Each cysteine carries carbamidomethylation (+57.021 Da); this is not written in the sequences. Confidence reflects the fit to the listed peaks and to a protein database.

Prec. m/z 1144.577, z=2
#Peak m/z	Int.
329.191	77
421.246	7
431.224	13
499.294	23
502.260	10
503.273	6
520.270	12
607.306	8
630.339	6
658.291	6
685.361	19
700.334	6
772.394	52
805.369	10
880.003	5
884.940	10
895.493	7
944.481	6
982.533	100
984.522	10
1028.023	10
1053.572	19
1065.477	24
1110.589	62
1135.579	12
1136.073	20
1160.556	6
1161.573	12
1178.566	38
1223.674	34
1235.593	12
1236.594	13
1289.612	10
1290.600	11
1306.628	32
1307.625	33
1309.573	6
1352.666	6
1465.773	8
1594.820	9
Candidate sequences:
* SFTLASSENQLGAPISGEGLPGR (99%)
Molecular formula: C98H158N28O35
Monoisotopic mass: 2287.1444 Da
Explained intensity: 86%
Bonds covered: 12 of 22
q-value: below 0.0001
Protein's organism: Mus musculus
Neutral mass: 2287.139 Da
Order not fixed by the main ion series: S1-A5, N9-Q10, P14-I15, G17-E18, G19-L20, P21-R23
Identified fragments: {"329.191": "y3", "499.294": "y5", "685.361": "y7", "772.394": "y8", "982.533": "y10", "1053.572": "y11", "1110.589": "y12", "1223.674": "y13", "1465.773": "y15", "1594.820": "y16", "884.940": "y18 2+", "520.270": "b5", "607.306": "b6", "1065.477": "b10", "1178.566": "b11", "1235.593": "b12", "1306.628": "b13", "431.224": "b4-H2O", "502.260": "b5-H2O", "805.369": "b8-H2O", "1160.556": "b11-H2O", "1289.612": "b13-NH3", "1135.579": "p-H2O 2+", "1136.073": "p-NH3 2+", "1236.594": "b12 M+1", "1307.625": "b13 M+1"}

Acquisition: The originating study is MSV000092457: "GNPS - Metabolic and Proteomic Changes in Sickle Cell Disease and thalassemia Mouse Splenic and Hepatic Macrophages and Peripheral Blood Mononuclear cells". The origin of the sample is Mus musculus. Conditions of this sample: material: spleen macrophages; health: beta-thalassemia; genotype: Hbbth3/+ (heterozygous beta1/beta2 globin deletion). Cleaved with trypsin. The instrument used was timsTOF Pro 2.